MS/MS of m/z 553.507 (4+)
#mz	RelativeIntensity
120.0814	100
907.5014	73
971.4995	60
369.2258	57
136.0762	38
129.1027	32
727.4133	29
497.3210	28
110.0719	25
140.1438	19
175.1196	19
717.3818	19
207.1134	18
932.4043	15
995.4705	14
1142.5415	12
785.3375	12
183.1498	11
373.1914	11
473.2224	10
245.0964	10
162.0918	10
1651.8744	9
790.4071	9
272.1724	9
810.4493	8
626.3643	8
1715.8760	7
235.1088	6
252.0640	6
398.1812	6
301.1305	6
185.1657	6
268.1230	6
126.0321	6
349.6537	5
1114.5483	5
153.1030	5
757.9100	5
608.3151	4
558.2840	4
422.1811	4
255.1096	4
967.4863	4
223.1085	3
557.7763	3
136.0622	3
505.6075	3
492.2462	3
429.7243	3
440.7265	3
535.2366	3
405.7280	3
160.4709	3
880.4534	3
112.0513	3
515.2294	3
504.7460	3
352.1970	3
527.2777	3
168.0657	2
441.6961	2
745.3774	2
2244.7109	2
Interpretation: FSYHGS[Phospho]RDPIPM[Oxidation]TEKPPR
Reliability: 95%
Other contenders: n/a
Mods: phosphorylation on S6 and oxidation on M12
Share of listed intensity explained: 67%
Bonds covered: 9 of 17
From protein: G-protein coupled receptors family 1 profile domain-containing protein (A0A913X7H3)
Species: Exaiptasia diaphana
Stretches of unproven order: F1-S2, Y3-H4, G5-I10, P11-M12
Assignments:
ion	m/z
immonium H	110.0719
immonium F	120.0814
immonium Y	136.0762
y1	175.1196
a2	207.1134
b2	235.1088
internal PM[Oxidation]	245.0964
b4++	268.1230
y2	272.1724
internal YH	301.1305
y3-NH3	352.1970
y3	369.2258
y4	497.3210
b9-H3PO4++	515.2294
b4	535.2366
y5	626.3643
y6	727.4133
y7-CH4SO	810.4493
y8-CH4SO	907.5014
b8-H3PO4	932.4043
y8	971.4995
b10-H3PO4	1142.5415
y15-H3PO4	1715.8760

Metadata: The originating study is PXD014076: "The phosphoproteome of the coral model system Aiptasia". The sample was prepared from Exaiptasia diaphana. The sample: material: whole anemones; extract: TiO2 phosphopeptide enrichment after high pH fractionation. Enzyme: trypsin. Charge deconvolution was applied to those fragments whose charge was readable.